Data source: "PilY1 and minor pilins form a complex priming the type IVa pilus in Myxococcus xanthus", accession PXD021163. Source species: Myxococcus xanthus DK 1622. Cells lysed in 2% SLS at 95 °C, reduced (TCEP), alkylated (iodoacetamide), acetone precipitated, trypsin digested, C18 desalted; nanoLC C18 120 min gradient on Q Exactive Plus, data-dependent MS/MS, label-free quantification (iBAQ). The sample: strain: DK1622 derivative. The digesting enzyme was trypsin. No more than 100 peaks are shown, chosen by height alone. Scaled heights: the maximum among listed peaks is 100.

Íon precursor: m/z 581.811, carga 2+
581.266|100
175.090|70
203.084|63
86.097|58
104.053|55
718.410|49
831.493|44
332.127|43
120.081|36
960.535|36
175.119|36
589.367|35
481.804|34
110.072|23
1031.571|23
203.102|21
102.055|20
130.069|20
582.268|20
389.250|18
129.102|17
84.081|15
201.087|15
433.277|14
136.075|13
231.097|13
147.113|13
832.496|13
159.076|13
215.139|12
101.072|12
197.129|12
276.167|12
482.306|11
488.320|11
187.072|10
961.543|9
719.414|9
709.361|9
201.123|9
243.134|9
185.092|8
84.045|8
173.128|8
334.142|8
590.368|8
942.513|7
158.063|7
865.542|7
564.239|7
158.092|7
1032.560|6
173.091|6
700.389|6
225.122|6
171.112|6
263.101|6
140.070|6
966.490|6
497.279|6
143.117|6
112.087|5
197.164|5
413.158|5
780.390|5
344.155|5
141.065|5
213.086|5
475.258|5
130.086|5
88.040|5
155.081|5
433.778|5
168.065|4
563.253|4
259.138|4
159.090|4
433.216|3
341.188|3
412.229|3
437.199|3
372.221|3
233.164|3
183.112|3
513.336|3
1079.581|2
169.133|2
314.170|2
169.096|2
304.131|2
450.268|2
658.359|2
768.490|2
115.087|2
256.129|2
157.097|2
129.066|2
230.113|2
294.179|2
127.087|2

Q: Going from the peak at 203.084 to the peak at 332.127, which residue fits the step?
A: Observed 129.043, residue mass 129.043, matched to glutamate (E).

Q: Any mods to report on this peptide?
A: Negative.

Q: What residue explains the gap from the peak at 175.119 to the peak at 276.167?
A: The step is 101.048; threonine (T) has residue mass 101.048 and matches it.

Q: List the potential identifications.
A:
1) MAELETVLTR	high

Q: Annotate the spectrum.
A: 175.09 -> a(2); 203.08 -> b(2); 86.10 -> L/I immonium; 104.05 -> M immonium; 718.41 -> y(6); 831.49 -> y(7); 332.13 -> b(3); 960.54 -> y(8); 175.12 -> y(1); 589.37 -> y(5); 1031.57 -> y(9); 203.10 -> int. ET-28; 102.06 -> E immonium; 389.25 -> y(3); 201.09 -> int. AE; 231.10 -> int. ET; 832.50 -> y(7) M+1; 215.14 -> int. LT; 197.13 -> int. LT-18; 276.17 -> y(2); 488.32 -> y(4); 961.54 -> y(8) M+1; 719.41 -> y(6) M+1; 201.12 -> int. TV; 243.13 -> int. EL; 84.05 -> E-18 immonium; 173.13 -> int. TV-28; 590.37 -> y(5) M+1; 158.09 -> y(1)-17; 173.09 -> int. AE-28; 225.12 -> int. EL-18; 112.09 -> R-17 immonium; 213.09 -> int. ET-18; 259.14 -> y(2)-17; 372.22 -> y(3)-17; 183.11 -> int. TV-18; 314.17 -> int. AEL; 304.13 -> a(3)

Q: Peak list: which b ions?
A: b2 and b3.

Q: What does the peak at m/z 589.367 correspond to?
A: At m/z 589.367 the ion is y(5), which denotes the last 5 residues (TVLTR), charge 1+.

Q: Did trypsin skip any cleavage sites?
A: The peptide contains none.